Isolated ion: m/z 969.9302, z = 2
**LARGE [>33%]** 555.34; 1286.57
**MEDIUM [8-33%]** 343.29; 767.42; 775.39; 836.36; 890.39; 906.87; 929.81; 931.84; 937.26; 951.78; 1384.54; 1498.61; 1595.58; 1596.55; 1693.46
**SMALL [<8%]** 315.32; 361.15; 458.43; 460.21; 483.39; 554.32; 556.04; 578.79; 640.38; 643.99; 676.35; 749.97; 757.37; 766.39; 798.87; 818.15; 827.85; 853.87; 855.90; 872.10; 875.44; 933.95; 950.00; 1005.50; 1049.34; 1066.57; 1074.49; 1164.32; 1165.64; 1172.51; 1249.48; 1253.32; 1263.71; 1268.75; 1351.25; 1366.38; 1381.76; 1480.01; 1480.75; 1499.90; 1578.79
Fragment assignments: {"315.32": "a1", "343.29": "b1", "361.15": "y3", "460.21": "y4", "555.34": "b3", "643.99": "y12-98^2", "676.35": "y6", "749.97": "y14-98^2", "757.37": "y7-18", "767.42": "b5", "775.39": "y7", "798.87": "y14^2", "836.36": "b6-98", "890.39": "y8", "1005.50": "y9", "1049.34": "b7", "1066.57": "b8-98", "1074.49": "y10-98", "1165.64": "b9-98", "1172.51": "y10", "1263.71": "b9", "1286.57": "y12-98", "1366.38": "y12-18", "1381.76": "b11-98", "1384.54": "y12", "1480.75": "b12-98", "1498.61": "y14-98", "1578.79": "b12", "1596.55": "y14"}
Peptide: [TMT6plex]-IPDPDS[Phospho]DDVSEVDAR
How sure: 0.99
Modifications: a TMT 6/10/11-plex tag on the N-terminus and phosphorylation on S6 | Explained intensity: 72% | Bonds covered: 9 of 14 | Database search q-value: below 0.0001 | Protein match: SWI/SNF-related matrix-associated actin-dependent regulator of chromatin subfamily A member 4 (SMARCA4, P51532) | Neutral mass: 1937.846 Da

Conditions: Sample organism: Homo sapiens. RIPA lysis, FASP trypsin/LysC digestion, TMT10-plex labelling, TiO2 and Fe-NTA phosphopeptide enrichment, basic pH RP fractionation into 18 super-fractions, nanoLC C18, Orbitrap Fusion Lumos SPS-MS3. The sample: strain: ALL-5 primary acute lymphoblastic leukemia cells; material: cells (G1 phase, elutriated); health: acute lymphoblastic leukemia; medium: Iscove's Modified Dulbecco's Medium with supplements; extract: phosphopeptide enriched (TiO2 and Fe-NTA). The protein sample was treated with trypsin for digestion. MS instrument: Orbitrap Fusion Lumos. Expect fragment mass errors of up to 0.5 m/z.